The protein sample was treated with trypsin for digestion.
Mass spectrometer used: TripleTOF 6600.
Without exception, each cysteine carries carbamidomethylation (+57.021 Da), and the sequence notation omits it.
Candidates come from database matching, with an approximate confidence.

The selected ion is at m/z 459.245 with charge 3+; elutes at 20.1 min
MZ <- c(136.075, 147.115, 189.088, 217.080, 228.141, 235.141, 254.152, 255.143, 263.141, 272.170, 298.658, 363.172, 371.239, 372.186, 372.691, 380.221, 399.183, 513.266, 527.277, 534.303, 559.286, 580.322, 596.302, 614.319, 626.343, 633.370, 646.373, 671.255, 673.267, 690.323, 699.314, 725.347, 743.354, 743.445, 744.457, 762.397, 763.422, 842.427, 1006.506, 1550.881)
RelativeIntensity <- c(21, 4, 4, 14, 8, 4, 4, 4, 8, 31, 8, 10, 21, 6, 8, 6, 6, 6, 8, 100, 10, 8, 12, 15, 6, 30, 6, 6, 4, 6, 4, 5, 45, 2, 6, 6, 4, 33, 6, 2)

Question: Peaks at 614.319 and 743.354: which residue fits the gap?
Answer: The interval measures 129.035 and matches glutamate (E), residue mass 129.043.

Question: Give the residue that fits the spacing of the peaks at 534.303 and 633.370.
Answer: The spacing comes out at 99.067. That corresponds to valine (V), residue mass 99.068.

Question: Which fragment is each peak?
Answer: 272.170 y2, 371.239 y3, 534.303 y4, 633.370 y5, 580.322 y10++, 217.080 b2, 513.266 b5, 614.319 b6, 743.354 b7, 372.186 b7++, 842.427 b8, 255.143 y2-NH3, 596.302 b6-H2O, 298.658 b6-H2O++, 725.347 b7-H2O, 363.172 b7-H2O++, 189.088 a2, 263.141 internal VY, 136.075 imm. Y

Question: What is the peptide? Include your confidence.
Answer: SEKPATEVYVPR (firm)

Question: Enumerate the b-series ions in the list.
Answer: b2, b5, b6, b7 and b8.

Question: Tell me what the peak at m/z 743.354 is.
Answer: Identity of m/z 743.354: b7 - the first 7 residues (SEKPATE), charge 1+.

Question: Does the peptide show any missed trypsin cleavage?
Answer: None present.